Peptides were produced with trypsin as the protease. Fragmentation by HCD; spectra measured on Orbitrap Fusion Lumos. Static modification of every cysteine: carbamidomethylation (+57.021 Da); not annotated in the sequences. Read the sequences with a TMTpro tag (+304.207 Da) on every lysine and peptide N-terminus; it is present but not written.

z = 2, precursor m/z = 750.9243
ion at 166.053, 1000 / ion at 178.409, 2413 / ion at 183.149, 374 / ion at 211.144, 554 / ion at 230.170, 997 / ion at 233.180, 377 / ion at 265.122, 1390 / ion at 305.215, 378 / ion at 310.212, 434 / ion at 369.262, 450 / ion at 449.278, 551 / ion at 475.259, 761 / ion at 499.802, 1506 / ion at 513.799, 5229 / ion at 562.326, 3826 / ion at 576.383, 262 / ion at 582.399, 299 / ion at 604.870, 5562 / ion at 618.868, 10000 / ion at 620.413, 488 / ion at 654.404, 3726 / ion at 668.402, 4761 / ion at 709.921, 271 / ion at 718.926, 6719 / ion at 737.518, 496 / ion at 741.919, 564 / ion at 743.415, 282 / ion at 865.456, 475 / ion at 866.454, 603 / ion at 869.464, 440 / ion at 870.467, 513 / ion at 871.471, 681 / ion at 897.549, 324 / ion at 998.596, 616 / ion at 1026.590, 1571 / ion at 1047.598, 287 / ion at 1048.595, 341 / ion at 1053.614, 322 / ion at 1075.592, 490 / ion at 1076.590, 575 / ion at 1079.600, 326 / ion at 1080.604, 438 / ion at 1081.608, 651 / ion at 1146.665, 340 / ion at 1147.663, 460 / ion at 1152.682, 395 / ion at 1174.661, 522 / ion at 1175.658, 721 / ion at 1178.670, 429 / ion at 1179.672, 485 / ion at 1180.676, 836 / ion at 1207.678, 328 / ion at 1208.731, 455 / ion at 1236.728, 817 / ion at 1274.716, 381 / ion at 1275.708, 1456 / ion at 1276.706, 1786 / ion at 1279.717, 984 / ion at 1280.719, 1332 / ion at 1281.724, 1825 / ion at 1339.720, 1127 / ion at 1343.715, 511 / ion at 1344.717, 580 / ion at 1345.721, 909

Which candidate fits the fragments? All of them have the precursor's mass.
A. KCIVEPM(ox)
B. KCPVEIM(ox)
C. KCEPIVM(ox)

(C)
The b and y ion matches total 4 for A, 4 for B and 10 for C.

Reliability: 99%
Peak assignments:
ion	m/z
y(1)	166.053
y(2)	265.122
intact tag	305.215
PIV internal	310.212
y(4)	475.259
b(4) 2+	562.326
b(5) 2+	618.868
b(6) 2+	668.402
precursor-CH4SO 2+	718.926
b(1)	737.518
precursor-H2O 2+	741.919
b(2)	897.549
a(3)	998.596
b(3)	1026.590
a(5)	1208.731
b(5)	1236.728